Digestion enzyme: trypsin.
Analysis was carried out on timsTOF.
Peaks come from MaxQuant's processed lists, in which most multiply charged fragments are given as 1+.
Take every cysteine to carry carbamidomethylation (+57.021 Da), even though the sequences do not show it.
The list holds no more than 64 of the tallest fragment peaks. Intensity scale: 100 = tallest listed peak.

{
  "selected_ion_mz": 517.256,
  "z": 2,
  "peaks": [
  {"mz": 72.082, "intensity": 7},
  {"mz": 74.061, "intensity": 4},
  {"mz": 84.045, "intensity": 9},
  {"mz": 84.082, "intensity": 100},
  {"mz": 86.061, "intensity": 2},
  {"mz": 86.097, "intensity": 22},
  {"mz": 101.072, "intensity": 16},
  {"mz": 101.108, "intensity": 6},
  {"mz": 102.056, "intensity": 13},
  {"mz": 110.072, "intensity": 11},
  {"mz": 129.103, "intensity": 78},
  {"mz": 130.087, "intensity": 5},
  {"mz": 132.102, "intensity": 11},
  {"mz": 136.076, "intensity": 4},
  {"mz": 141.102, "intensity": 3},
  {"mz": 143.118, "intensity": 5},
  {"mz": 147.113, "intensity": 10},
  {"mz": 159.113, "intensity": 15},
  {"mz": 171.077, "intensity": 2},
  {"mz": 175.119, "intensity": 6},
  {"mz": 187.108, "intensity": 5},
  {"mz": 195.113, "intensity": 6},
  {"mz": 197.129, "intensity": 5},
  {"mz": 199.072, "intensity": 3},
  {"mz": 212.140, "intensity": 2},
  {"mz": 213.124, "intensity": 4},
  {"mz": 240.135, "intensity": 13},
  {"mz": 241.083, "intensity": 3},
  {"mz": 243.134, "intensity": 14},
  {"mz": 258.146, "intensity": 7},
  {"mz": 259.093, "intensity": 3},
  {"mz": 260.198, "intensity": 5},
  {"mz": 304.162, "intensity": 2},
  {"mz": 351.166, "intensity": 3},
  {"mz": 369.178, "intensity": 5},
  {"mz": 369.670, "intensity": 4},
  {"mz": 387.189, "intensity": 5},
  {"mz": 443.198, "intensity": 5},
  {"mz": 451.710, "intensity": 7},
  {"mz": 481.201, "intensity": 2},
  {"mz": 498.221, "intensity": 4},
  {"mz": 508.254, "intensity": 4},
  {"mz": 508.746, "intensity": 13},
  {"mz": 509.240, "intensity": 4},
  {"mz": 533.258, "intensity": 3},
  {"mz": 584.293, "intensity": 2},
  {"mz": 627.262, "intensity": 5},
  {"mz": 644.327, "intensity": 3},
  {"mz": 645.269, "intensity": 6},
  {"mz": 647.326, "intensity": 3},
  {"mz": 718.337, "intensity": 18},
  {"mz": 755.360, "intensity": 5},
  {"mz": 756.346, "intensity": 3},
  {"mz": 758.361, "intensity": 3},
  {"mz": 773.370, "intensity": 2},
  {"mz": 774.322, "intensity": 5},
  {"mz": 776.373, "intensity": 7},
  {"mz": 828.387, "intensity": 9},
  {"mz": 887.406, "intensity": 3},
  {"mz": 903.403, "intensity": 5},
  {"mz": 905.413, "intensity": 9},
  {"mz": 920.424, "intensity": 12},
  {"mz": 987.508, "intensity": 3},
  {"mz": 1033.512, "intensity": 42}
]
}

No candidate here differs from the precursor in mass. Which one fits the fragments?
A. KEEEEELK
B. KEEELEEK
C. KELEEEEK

A, KEEEEELK.

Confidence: confident, 99%
Marked peaks: 84.05 = E-H2O immonium, 84.08 = K-NH3 immonium, 86.10 = L/I immonium, 101.11 = a1, 102.06 = E immonium, 129.10 = y1-H2O, 130.09 = y1-NH3, 147.11 = y1, 240.14 = b2-H2O, 258.15 = b2, 260.20 = y2, 369.18 = b3-H2O, 387.19 = b3, 498.22 = b4-H2O, 508.25 = parent-H2O^2, 508.75 = parent-NH3^2, 627.26 = b5-H2O, 645.27 = b5, 647.33 = y5, 758.36 = y6-H2O, 774.32 = b6, 776.37 = y6, 887.41 = b7, 905.41 = y7, 1033.51 = parent